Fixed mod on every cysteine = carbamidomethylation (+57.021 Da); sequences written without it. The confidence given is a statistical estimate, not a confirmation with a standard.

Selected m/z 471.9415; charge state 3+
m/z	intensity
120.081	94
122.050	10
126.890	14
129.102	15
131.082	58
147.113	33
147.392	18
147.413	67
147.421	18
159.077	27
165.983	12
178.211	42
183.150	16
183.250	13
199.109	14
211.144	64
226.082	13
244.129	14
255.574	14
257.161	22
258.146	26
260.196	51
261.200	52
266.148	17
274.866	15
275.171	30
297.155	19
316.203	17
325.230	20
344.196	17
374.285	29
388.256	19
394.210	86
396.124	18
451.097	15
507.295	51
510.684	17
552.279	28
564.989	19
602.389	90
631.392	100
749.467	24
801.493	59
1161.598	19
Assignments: y1 147.11; y2 275.17; y3 388.26; y5 602.39; y6 749.47; b2 159.08; b6 552.28; y1-H2O 129.10; y2-H2O 257.16; y2-NH3 258.15; a2 131.08; internal APP 266.15; internal PAQ 297.16; internal PPAQ 394.21; internal PPAQL 507.30; F immonium 120.08
Assignment: SAPPAQLFTLIQK
How sure: 99%
PTMs: none; Elemental formula: C66H108N16O18; Calculated mass: 1412.8028 Da; Mass error: -0.1 ppm; Backbone bonds with an ion: 7 of 12; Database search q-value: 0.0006; Protein match: Uncharacterized protein LOC113503217 isoform X1 (LOC113503217, A0A7E5WJJ8); Location: 986-998; Protein's organism: Trichoplusia ni; Order not fixed by the main ion series: S1-A2, P3-Q6, T9-L10

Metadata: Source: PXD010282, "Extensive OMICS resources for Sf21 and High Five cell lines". The study covers Spodoptera frugiperda and Trichoplusia ni. The sample: strain: High Five; material: cells; extract: tryptic peptides, high pH reversed-phase prefractionated; method: MaxQuant Andromeda peak list, HCD FTMS. Digested with trypsin. Charge deconvolution was applied to those fragments whose charge was readable.